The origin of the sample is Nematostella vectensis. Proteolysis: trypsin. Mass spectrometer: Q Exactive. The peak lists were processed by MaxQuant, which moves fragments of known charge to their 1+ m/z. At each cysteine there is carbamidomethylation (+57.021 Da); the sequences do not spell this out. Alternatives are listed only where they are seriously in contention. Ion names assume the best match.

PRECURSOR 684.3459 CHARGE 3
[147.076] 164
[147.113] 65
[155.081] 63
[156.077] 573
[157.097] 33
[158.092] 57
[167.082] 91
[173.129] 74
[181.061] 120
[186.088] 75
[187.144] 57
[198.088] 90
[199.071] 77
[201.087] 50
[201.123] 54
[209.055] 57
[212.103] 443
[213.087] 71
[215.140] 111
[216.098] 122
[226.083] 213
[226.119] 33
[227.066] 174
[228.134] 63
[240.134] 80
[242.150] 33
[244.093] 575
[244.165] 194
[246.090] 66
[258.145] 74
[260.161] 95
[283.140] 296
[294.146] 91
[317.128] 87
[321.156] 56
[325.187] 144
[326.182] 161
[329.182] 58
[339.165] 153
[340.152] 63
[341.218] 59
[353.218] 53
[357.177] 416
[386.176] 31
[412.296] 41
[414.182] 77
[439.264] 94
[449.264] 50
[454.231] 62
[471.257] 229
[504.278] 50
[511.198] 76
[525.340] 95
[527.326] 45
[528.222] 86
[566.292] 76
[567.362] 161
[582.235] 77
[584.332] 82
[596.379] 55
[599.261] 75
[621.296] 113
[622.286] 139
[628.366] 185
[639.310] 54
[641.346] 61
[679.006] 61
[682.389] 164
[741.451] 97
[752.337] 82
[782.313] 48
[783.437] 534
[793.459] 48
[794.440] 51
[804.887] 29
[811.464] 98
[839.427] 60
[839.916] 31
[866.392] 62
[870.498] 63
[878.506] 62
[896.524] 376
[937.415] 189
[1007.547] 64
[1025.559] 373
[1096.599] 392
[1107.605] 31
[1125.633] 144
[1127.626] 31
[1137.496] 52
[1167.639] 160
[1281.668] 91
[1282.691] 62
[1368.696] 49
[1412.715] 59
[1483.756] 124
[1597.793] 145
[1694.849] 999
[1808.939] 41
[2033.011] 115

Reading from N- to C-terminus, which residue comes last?
It is histidine (H).

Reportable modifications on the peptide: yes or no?
No.

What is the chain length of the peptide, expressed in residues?
Peptide length = 19 residues.

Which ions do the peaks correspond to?
156.08: y1; 326.18: y3; 439.26: y4; 567.36: y5; 682.39: y6; 783.44: y7; 896.52: y8; 1025.56: y9; 1096.60: y10; 1167.64: y11; 1281.67: y12; 641.35: y12^2+; 1412.72: y13; 1483.76: y14; 1597.79: y15; 1694.85: y16; 244.09: b2; 357.18: b3; 454.23: b4; 639.31: b6; 878.51: y8-H2O; 1007.55: y9-H2O; 504.28: y9-H2O^2+; 226.08: b2-H2O; 227.07: b2-NH3; 339.17: b3-H2O; 340.15: b3-NH3; 621.30: b6-H2O; 622.29: b6-NH3; 752.34: b7-H2O; 866.39: b8-H2O; 937.42: b9-H2O; 1137.50: b11-H2O; 216.10: a2; 329.18: a3; 158.09: int(NA-CO); 186.09: int(NA); 187.14: int(IT-CO); 201.09: int(AE); 212.10: int(PN); 215.14: int(IT); 246.09: int(MN); 283.14: int(PNA); 317.13: int(NAM); 325.19: int(LPN); 414.18: int(PNAM); 528.22: int(PNAMN); 599.26: int(PNAMNA)

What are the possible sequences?
QDLPNAMNAAEITDKLGLH
Reliability: 99%
Next best: -

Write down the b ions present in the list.
b2, b3, b4 and b6.